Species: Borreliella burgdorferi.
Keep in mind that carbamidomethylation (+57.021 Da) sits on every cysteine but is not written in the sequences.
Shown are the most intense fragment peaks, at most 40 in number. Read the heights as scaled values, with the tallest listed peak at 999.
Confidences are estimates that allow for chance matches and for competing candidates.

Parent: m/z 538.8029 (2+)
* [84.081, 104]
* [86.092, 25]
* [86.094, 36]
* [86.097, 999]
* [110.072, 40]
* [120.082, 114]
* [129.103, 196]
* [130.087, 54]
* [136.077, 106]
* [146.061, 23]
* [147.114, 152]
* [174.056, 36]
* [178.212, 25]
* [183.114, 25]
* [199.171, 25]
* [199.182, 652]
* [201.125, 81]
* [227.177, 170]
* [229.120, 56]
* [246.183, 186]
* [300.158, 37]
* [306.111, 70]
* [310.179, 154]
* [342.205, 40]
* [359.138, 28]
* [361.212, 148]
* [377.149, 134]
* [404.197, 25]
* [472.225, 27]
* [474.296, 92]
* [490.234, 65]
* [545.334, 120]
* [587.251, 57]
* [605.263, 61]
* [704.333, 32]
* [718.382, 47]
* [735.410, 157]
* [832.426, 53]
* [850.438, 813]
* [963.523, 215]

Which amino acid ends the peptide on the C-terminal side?
K (lysine).

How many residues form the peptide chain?
Its length is 9 residues.

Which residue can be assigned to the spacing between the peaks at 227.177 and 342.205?
Difference 115.028, in line with asparagine (N) with deamidation (residue mass 115.027).

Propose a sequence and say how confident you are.
LIN[Deamidated]TIPNYK (99%)

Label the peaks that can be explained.
K-NH3 immonium 84.081
L/I immonium 86.097
y_1-H2O+ 129.103
y_1-NH3+ 130.087
Y immonium 136.077
y_1+ 147.114
a_2+ 199.182
internal IN[Deamidated]-CO 201.125
b_2+ 227.177
internal IN[Deamidated] 229.120
y_2+ 310.179
b_3+ 342.205
y_6-NH3+ 718.382
y_6+ 735.410
y_7-H2O+ 832.426
y_7+ 850.438
y_8+ 963.523